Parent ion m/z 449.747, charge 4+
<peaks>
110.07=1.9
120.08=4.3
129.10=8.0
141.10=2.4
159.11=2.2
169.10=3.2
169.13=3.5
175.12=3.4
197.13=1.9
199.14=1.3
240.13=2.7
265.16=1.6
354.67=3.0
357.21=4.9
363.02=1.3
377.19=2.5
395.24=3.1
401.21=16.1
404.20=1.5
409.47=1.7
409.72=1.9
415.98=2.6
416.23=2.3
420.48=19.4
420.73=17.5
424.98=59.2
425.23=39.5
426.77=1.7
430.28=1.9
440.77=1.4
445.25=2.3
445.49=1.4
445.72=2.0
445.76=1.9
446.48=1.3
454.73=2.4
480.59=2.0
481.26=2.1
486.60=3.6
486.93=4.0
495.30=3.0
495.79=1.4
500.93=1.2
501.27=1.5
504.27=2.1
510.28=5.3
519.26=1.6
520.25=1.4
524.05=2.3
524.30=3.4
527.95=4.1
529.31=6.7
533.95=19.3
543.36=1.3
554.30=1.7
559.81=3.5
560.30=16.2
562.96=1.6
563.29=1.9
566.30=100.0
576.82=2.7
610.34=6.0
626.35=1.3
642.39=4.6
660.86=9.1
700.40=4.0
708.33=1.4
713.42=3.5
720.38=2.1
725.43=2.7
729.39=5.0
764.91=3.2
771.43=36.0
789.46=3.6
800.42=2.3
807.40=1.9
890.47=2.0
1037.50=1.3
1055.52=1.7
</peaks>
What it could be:
  VPAAHTTEVTFLKPQ(+0.98)R (prob. 0.99)
Modifications: deamidation on Q15
Elemental formula: C81H130N22O24
Monoisotopic mass: 1794.9628 Da
Intensity explained: 66%
Bond coverage: 14 of 15
Source protein: Protein cordon-bleu (COBL, O75128)
Protein positions: 846-861
Measured neutral mass: 1794.959 Da
Explained peaks: 110.07 -> immonium H, 120.08 -> immonium F, 141.10 -> internal PA-CO, 169.10 -> internal PA, 169.13 -> a2, 175.12 -> y1, 197.13 -> b2, 240.13 -> internal PAA, 265.16 -> y4^2, 377.19 -> internal PAAH, 395.24 -> y6^2, 401.21 -> y3, 404.20 -> b8^2, 424.98 -> y15^4, 425.23 -> y15^4 isotope, 445.25 -> parent-H2O^4, 445.49 -> parent-NH3^4, 445.76 -> y7^2, 486.60 -> y12^3, 486.93 -> y12^3 isotope, 495.30 -> y8^2, 504.27 -> b10^2, 510.28 -> y13^3, 529.31 -> y4, 533.95 -> y14^3, 559.81 -> y9^2, 566.30 -> y15^3, 610.34 -> y10^2, 642.39 -> y5, 660.86 -> y11^2, 720.38 -> y12-H2O^2, 729.39 -> y12^2, 764.91 -> y13^2, 789.46 -> y6, 800.42 -> y14^2, 807.40 -> b8

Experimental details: Source species: Homo sapiens. The protein sample was treated with trypsin for digestion. Fragmentation was done with HCD.